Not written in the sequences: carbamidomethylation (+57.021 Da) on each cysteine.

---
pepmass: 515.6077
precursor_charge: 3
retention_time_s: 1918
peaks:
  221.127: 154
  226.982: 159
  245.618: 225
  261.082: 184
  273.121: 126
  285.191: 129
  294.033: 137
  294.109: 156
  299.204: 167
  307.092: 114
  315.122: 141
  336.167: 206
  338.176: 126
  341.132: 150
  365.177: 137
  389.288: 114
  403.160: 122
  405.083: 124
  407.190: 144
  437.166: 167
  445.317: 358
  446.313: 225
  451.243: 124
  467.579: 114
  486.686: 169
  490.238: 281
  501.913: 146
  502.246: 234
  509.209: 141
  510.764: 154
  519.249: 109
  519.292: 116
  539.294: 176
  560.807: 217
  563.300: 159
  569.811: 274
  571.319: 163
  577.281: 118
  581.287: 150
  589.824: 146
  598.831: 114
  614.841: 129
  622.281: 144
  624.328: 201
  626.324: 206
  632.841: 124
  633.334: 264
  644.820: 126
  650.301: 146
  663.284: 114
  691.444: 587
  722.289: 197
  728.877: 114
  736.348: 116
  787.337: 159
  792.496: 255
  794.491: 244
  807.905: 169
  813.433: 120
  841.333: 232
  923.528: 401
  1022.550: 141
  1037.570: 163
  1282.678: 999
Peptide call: YVSGTNMTFVGLKK
Reliability: almost certain, 99%
Alternatives: none in contention
Molecular formula: C70H113N17O20S
Calculated monoisotopic mass: 1543.8069 Da
Share of listed intensity explained: 39%
Source protein: Cytochrome c2 (CCNA_03030, A0A0H3CC26)
Residues whose order the peaks leave open: Y1-V2, S3-G4, F9-V10, G11-K14
Annotation:
299.204,internal GLK
407.190,b4
445.317,y4
490.238,b5-H2O
519.292,y9 2+
560.807,y10-H2O 2+
569.811,y10 2+
589.824,y11-NH3 2+
622.281,b6
632.841,y12-H2O 2+
633.334,y12-NH3 2+
691.444,y6
792.496,y7
923.528,y8
1037.570,y9
1282.678,y12

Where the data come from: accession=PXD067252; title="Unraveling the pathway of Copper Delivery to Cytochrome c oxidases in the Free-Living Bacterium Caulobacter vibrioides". Material from Caulobacter vibrioides NA1000 was analysed. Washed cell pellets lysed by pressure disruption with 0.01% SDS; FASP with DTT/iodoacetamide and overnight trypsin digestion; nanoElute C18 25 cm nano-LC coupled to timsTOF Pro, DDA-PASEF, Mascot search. Experimental condition: strain: NA1000; material: whole cells. Digestion was done with trypsin. Instrument = timsTOF Pro.